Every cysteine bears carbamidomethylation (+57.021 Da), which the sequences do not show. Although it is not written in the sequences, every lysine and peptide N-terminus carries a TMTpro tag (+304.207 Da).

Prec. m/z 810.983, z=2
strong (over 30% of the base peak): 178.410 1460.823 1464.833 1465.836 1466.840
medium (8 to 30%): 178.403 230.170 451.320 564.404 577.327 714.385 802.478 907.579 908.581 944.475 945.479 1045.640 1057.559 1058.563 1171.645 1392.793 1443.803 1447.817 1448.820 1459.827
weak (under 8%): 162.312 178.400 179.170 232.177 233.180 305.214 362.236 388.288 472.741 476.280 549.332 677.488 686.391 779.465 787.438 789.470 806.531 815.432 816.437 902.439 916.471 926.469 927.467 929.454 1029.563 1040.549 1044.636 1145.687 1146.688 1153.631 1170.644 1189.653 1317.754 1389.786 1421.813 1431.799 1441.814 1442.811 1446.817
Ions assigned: 451.320 = y1+ +K, 564.404 = y2+ +L, 677.488 = y3+ +I, 806.531 = y4+ +E, 907.579 = y5+ +T, 1044.636 = y6+ +H, 1145.687 = y7+ +T, 362.236 = b1+ +G, 476.280 = b2+ +N, 577.327 = b3+ +T, 714.385 = b4+ +H, 815.432 = b5+ +T, 944.475 = b6+ +E, 472.741 = b6++, 1057.559 = b7+ +I, 1170.644 = b8+ +L, 926.469 = b6-H2O+, 549.332 = a3+, 686.391 = a4+, 787.438 = a5+, 1029.563 = a7+, 305.214 = intact tag
Ranking:
- GNTHTEILK [99%]
PTMs: only the fixed ones; Formula: C59[13C]14H123N15[15N]4O21; Calculated mass: 1619.9492 Da; Matched intensity: 22%; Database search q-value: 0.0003; Protein: Alpha-1-antiproteinase (SERPINA1, P34955); Taxon: Bos taurus; Observed mass: 1619.951 Da; Order taken from the database: none

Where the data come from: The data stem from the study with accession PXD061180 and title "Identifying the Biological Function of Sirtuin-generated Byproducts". The sample was sourced from Homo sapiens. The sample: strain: HCT116; material: cell lysate; extract: soluble fraction after 48-58 °C heat gradient; multiplexed treatments: water control, O-acetyl-ADP-ribose, ADP-ribose, nicotinamide, NAD, AMP (1 mM each). The protease here was trypsin. Fragmentation was carried out by HCD, with Orbitrap Fusion Lumos as the instrument.